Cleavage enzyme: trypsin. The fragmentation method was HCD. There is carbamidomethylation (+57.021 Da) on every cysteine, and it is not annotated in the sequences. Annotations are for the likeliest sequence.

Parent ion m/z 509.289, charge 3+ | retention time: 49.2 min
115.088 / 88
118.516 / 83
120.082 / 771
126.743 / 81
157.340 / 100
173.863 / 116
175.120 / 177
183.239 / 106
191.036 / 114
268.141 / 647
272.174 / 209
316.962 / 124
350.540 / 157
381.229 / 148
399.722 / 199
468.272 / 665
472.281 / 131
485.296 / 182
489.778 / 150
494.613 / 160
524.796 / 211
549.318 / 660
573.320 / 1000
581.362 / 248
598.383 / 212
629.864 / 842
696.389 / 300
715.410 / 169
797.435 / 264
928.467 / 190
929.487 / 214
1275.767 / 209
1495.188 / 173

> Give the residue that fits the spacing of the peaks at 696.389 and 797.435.
The gap amounts to 101.046; the matching residue is threonine (T) at residue mass 101.048.

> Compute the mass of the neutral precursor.
Multiplying (m/z − 1.00728) by 3 gives a neutral mass of 1524.845 Da.

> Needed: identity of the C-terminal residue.
Arginine, symbol R.

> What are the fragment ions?
175.12 is y1 +R | 272.17 is y2 +P | 485.30 is y4 +GR | 598.38 is y5 +L | 524.80 is y9(2+) | 573.32 is y10(2+) +P | 629.86 is y11(2+) +L | 472.28 is y12(3+) +R | 268.14 is b2 +(-17.03)-QR | 381.23 is b3 +L | 549.32 is b5 +PA | 696.39 is b6 +F | 797.44 is b7 +T | 928.47 is b8 +M | 468.27 is y4-17 | 581.36 is y5-17 | 120.08 is immonium F

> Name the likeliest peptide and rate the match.
(-17.03)-QRLPAFTMLGRPR (confidence 99%)